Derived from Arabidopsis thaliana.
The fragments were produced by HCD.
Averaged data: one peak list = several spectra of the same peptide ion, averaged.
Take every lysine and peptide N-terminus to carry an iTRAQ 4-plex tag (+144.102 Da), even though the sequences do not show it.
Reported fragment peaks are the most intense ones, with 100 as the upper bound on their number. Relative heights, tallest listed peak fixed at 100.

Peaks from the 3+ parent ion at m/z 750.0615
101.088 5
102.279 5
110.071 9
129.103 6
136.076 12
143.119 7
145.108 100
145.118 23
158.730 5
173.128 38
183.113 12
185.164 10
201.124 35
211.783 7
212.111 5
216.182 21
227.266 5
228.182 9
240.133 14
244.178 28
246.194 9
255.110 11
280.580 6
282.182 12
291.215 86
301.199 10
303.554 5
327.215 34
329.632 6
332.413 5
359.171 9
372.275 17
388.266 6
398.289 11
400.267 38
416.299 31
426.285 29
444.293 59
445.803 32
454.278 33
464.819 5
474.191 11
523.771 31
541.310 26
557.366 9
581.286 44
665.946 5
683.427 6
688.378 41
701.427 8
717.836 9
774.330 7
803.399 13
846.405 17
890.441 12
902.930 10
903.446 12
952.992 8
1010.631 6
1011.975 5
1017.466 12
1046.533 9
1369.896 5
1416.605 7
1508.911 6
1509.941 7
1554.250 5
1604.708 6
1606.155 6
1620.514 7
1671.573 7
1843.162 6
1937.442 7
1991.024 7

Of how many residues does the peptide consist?
18 residues.

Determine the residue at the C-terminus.
Lysine, K.

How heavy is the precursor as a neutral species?
Result 2247.163 Da; calc: (m/z − 1.00728) × 3.

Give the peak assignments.
291.215 y1 +K | 454.278 y2 +Y | 541.310 y3 +S | 688.378 y4 +F | 803.399 y5 +D | 890.441 y6 +S | 1046.533 y7 +R | 523.771 y7^2+ | 581.286 y8^2+ +D | 717.836 y11^2+ +TGD | 846.405 y14^2+ +SGL | 244.178 b1 +V | 444.293 b3 +TV | 701.427 b6 +ISG | 327.215 b2-H2O | 426.285 b3-H2O | 683.427 b6-H2O | 216.182 a1 | 416.299 a3 | 173.128 TV-CO internal | 183.113 TV-H2O internal | 201.124 TV internal | 359.171 DRS internal | 474.191 DDRS internal | 136.076 imm(Y) | 145.108 tag ion

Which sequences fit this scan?
* VTVISGLTGDDRSDFSYK [99%]

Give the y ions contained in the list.
y1, y2, y3, y4, y5, y6, y7, y8, y11 and y14.

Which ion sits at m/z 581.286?
The signal at m/z 581.286 corresponds to y8^2+, namely the last 8 residues (DRSDFSYK), charge 2+.